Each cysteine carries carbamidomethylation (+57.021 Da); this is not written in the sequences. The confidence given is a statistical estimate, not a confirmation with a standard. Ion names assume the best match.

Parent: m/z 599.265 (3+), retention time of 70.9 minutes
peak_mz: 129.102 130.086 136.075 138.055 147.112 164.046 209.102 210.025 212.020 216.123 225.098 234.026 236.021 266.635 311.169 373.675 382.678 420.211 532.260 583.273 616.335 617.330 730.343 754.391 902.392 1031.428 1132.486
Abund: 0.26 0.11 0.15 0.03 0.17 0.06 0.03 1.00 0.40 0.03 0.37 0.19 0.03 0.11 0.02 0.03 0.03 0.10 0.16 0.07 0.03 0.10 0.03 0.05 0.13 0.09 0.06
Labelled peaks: 147.112 y1 +K | 420.211 y4 +GSE | 583.273 y5 +Y | 730.343 y6 +F | 902.392 y8 +GD | 225.098 b2 +SH | 532.260 b5 +VAH | 266.635 b5 2+ | 129.102 y1-H2O | 130.086 y1-NH3 | 136.075 imm(Y)
Proposed peptide: SHVAHM[Oxidation]SQGDFYGSEK
ID confidence: 90%
Modifications: oxidation on M6
Calculated monoisotopic mass: 1794.7631 Da
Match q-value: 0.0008
Measured neutral mass: 1794.773 Da
Order taken from the database: S1-H2, V3-H5, M6-Q8, G9-D10, G13-E15

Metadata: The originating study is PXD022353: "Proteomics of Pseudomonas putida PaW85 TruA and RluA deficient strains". This sample is of Pseudomonas putida KT2440 origin. Sample conditions: strain: PaW85 (KT2440 isogenic); material: whole cells; genotype: wild type; medium: M9 glucose + casamino acids; time: mid-log phase. Enzymatic digestion was performed using trypsin. Acquisition instrument: LTQ Orbitrap XL.